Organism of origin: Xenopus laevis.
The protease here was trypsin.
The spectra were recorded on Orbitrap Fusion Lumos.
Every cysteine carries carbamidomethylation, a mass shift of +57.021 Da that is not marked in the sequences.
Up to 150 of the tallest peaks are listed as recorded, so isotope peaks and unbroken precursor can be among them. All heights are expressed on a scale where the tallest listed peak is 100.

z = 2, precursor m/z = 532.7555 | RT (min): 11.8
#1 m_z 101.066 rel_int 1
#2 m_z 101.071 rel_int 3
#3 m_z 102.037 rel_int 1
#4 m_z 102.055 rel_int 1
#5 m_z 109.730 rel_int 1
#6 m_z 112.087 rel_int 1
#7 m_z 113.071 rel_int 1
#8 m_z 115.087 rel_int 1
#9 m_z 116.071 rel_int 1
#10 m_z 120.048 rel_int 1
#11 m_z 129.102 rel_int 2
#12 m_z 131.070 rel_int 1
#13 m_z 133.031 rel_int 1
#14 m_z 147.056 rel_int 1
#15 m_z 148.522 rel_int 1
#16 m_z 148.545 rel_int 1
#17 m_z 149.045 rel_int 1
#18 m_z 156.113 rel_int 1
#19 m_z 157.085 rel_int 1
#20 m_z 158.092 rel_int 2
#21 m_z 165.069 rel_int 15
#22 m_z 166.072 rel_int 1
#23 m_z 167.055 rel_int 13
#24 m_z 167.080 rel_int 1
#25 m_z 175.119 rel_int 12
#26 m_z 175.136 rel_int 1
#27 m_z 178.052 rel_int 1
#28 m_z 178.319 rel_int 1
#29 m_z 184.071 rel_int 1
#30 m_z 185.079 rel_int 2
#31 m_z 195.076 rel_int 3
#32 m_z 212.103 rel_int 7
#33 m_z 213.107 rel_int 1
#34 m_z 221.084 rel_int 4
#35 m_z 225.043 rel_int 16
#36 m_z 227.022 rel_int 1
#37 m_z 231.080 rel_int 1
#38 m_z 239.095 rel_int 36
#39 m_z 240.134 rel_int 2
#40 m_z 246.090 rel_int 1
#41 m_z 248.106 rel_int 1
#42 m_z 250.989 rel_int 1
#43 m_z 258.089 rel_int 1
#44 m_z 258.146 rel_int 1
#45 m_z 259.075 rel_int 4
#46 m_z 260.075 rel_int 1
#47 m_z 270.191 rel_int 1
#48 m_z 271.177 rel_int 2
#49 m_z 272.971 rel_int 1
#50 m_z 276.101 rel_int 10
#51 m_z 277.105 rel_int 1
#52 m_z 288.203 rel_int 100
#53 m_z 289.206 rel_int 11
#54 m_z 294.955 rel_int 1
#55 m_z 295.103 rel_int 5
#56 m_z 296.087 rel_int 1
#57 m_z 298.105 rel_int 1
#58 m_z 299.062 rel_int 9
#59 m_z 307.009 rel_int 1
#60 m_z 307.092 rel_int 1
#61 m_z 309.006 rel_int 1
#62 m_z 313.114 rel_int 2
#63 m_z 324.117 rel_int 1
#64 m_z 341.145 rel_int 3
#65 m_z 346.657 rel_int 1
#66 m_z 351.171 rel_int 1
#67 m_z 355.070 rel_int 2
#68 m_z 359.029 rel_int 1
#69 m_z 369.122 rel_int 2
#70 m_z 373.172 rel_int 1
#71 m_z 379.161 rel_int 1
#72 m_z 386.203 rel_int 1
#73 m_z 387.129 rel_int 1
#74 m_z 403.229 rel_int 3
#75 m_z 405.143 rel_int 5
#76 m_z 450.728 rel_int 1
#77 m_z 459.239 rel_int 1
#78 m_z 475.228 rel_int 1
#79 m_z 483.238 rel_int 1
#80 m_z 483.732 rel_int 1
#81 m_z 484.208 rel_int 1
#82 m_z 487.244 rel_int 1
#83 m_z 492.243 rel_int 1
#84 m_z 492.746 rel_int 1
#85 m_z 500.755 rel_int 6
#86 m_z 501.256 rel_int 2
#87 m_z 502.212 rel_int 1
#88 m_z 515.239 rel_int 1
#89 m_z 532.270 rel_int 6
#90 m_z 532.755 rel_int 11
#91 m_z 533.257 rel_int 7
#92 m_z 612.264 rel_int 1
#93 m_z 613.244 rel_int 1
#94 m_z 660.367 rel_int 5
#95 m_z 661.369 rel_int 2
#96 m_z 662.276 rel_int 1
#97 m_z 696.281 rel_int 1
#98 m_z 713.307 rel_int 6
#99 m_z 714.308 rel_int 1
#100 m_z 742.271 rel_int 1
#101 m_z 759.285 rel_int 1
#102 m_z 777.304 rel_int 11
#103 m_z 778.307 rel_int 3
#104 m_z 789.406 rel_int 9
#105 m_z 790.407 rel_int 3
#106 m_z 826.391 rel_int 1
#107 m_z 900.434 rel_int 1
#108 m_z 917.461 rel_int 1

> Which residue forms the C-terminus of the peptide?
Residue: arginine (R).

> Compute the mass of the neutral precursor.
It comes to 1063.496 Da, via (m/z − 1.00728) × 2.

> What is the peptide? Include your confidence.
M[Oxidation]QEKEDLR
Estimated confidence: very high, 99%

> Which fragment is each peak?
y2 = 288.203, y1 = 175.119, prec++ = 532.755, b6 = 777.304, y2 13C = 289.206, b2 = 276.101, y6 = 789.406, b2-CH4SO = 212.103, prec++ 13C = 533.257, prec-CH4SO++ = 500.755, b6-CH4SO = 713.307, y5 = 660.367, b3 = 405.143, b2-NH3 = 259.075, y3 = 403.229, b6 13C = 778.307, b3-CH4SO = 341.145, y6 13C = 790.407, imm. Q = 101.071, prec-CH4SO++ 13C = 501.256, y5 13C = 661.369, EK-H2O internal = 240.134, y2-NH3 = 271.177, y1-NH3 = 158.092, b6-CH4SO 13C = 714.308, KED internal = 373.172, y7-NH3++ = 450.728, y7 = 917.461, EKED internal = 502.212, b2-H2O = 258.089, b5 = 662.276, y7-NH3 = 900.434, imm. R-NH3 = 112.087, a1 = 120.048, a2 = 248.106, b2-CH4SO 13C = 213.107, b2 13C = 277.105, y3-NH3 = 386.203, imm. E = 102.055, EK internal = 258.146, y2-H2O = 270.191, y7++ = 459.239, b7-CH4SO = 826.391, b2-NH3 13C = 260.075, b3-H2O = 387.129